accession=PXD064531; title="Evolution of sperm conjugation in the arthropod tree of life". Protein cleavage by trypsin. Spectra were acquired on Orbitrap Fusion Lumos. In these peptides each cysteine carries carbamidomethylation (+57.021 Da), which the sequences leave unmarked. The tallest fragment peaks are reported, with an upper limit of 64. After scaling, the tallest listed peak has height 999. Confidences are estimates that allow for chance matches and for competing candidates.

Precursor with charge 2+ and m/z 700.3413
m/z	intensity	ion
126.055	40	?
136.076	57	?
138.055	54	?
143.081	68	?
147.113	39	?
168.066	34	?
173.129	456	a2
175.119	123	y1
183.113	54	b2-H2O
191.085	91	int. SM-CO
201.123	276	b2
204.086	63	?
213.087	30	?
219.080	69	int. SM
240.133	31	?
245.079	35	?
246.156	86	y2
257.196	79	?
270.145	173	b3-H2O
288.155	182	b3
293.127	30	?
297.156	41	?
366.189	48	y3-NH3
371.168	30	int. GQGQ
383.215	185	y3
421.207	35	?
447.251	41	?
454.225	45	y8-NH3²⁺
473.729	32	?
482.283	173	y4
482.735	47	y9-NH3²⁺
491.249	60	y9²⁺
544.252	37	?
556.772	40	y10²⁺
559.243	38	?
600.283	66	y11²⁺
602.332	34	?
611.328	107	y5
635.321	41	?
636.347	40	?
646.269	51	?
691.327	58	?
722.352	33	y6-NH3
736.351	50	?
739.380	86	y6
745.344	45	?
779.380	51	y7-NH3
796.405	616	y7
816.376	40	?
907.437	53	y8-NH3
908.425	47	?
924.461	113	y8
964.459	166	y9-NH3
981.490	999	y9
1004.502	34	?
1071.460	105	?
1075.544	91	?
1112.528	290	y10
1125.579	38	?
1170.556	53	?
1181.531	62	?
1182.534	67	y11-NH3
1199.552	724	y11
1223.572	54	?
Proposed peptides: {"SISMGQGQEVHAR": "confident"}
Calculated mass: 1398.6674 Da | Precursor mass error: +0.5 ppm | Matched intensity: 77% | Bond coverage: 11 of 12 | Protein match: Uncharacterized protein (g.40565, A0A1B6EX97) | Residues the ladder does not order: S1-I2